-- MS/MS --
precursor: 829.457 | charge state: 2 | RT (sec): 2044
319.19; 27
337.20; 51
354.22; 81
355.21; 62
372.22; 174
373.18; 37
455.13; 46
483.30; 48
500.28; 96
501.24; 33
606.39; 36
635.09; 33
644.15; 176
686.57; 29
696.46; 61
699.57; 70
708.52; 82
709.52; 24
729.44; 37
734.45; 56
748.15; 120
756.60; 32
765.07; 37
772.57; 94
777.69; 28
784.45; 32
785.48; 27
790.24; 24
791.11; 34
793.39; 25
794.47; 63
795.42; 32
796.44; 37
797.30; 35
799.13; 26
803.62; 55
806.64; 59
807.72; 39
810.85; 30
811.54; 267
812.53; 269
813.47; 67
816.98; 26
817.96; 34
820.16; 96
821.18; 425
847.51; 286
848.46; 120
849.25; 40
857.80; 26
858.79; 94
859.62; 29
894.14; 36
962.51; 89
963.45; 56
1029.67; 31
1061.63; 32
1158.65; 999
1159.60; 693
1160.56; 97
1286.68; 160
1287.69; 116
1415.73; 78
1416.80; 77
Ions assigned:
- 1158.65: y10
- 1159.60: y10+i
- 847.51: y7
- 811.54: b7
- 644.15: y11²⁺
- 372.22: b3
- 1286.68: y11
- 848.46: y7+i
- 1287.69: y11+i
- 500.28: b4
- 772.57: y13²⁺
- 962.51: y8
- 708.52: y12²⁺
- 354.22: b3-H2O
- 1415.73: y12
- 1416.80: y12+i
- 794.47: b7-NH3
- 696.46: b6
- 963.45: y8+i
- 734.45: y6
- 483.30: b4-NH3
- 373.18: b3+i
- 606.39: y5
- 501.24: b4+i
- 795.42: b7-NH3+i
- 1061.63: y9
- 793.39: b7-H2O
Match: NKEKPVDLQNFGLR
Posterior probability: 0.99
Mods: none
Chemical formula: C73H120N22O22
Explained intensity: 64%
Bond coverage: 9 of 13
Source protein: SWI/SNF complex subunit SMARCC1 (SMARCC1, Q92922)
Protein positions: 589-602
Neutral mass: 1656.899 Da
Order not shown by the fragments: N10-R14

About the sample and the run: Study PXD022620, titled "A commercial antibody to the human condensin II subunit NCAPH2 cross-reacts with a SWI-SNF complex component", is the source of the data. The sample is from Homo sapiens. The sample: extract: on-bead tryptic digest of immunoprecipitate; method: Orbitrap Fusion Lumos, 50 cm C18 column. Digestion: trypsin. Ions fragmented via CID. Fragments were measured at unit resolution, so match them within 0.5 m/z.